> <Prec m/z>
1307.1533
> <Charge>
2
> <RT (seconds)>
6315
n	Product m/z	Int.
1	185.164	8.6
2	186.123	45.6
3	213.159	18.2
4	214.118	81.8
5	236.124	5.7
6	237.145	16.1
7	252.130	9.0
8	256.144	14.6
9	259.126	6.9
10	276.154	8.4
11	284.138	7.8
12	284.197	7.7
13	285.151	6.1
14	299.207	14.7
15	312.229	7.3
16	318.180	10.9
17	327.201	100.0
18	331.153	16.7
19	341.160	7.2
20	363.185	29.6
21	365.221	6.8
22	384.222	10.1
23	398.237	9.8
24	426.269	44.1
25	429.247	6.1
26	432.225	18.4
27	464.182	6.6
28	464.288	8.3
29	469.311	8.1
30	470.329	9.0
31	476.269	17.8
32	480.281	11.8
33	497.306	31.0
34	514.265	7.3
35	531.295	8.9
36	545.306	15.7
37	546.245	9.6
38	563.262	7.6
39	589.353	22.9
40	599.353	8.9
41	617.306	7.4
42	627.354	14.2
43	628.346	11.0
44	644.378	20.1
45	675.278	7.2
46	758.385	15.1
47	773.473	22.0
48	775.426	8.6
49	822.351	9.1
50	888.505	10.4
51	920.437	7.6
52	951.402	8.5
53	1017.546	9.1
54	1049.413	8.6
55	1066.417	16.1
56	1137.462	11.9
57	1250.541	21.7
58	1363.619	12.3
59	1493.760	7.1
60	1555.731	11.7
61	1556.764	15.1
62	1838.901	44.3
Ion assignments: 327.20: b3, 214.12: b2, 186.12: a2, 1838.90: y16, 426.27: b4, 497.31: b5, 363.19: y3, 589.35: y5, 773.47: y7, 644.38: b6, 213.16: int. VL, 476.27: y4, 758.39: b7-NH3, 299.21: a3, 256.14: int. PW-CO, 627.35: b6-NH3, 480.28: b5-NH3, 318.18: int. VAF, 888.51: y8, 1017.55: y9, 185.16: int. VL-CO, 276.15: y2, 469.31: a5, 284.14: int. PW, 284.20: int. LVA, 312.23: int. VLV, 341.16: int. PWG, 259.13: y2-NH3
Proposed peptide: NVLVAFMPWGGYNFEDAILLSEK
P(correct): 99%
Competing matches: none close
Mods: none
Chemical formula: C123H181N27O34S
Calculated monoisotopic mass: 2612.2985 Da
Error: -2.5 ppm
Share of listed intensity explained: 65%
Bond coverage: 13 of 22
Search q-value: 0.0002
Precursor neutral mass: 2612.292 Da

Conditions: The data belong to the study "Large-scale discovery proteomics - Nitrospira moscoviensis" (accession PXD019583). The sample analysed here came from Nitrospira moscoviensis. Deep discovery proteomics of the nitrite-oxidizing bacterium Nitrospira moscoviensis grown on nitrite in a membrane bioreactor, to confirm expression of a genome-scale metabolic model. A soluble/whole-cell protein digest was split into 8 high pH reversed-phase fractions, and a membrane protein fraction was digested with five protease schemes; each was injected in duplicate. Sample conditions: run type: fraction series; strain: M-1; genome: NZ_CP011801.1; material: cells; medium: NOB mineral salts medium with nitrite; setting: membrane bioreactor, steady state; extract: soluble protein fraction, high pH reversed-phase fractionated; fraction: high pH fraction 2. The protease here was trypsin. Spectrometer: Q Exactive.